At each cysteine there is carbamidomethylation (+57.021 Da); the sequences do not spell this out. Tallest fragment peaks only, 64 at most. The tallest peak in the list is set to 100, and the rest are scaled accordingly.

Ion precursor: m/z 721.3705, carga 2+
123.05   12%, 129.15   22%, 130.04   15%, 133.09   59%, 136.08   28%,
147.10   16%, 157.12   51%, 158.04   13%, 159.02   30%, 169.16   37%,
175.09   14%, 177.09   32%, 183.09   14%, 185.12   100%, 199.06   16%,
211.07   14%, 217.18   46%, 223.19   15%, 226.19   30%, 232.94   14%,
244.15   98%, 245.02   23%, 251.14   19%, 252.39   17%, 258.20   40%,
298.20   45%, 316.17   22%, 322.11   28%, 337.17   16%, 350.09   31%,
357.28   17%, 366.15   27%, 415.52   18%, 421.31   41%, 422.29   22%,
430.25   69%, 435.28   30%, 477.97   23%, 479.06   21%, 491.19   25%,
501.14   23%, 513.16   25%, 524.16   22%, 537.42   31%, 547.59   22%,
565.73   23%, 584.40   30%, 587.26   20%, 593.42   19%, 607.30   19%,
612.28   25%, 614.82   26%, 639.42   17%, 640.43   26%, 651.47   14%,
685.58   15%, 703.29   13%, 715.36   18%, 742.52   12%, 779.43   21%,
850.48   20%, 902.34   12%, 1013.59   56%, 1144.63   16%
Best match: LAIMYAWYWPK
P(correct): 99%
Modified residues: none
Calculated mass: 1440.7264 Da
Error: +0.0 ppm
Share of listed intensity explained: 36%
Bond coverage: 9 of 10
Order not shown by the fragments: L1-A2
What each peak is: 129.15 -> y1-H2O, 136.08 -> imm. Y, 147.10 -> y1, 157.12 -> a2, 159.02 -> imm. W, 185.12 -> b2, 226.19 -> y2-H2O, 244.15 -> y2, 298.20 -> b3, 430.25 -> y3, 593.42 -> y4, 779.43 -> y5, 850.48 -> y6, 1013.59 -> y7, 1144.63 -> y8

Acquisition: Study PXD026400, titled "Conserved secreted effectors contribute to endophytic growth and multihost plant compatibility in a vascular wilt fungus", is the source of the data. The origin of the sample is Fusarium oxysporum f. sp. lycopersici 4287. Digest: trypsin. Acquisition instrument: LTQ Orbitrap Elite. MS2 resolution: low (0.5 m/z tolerance).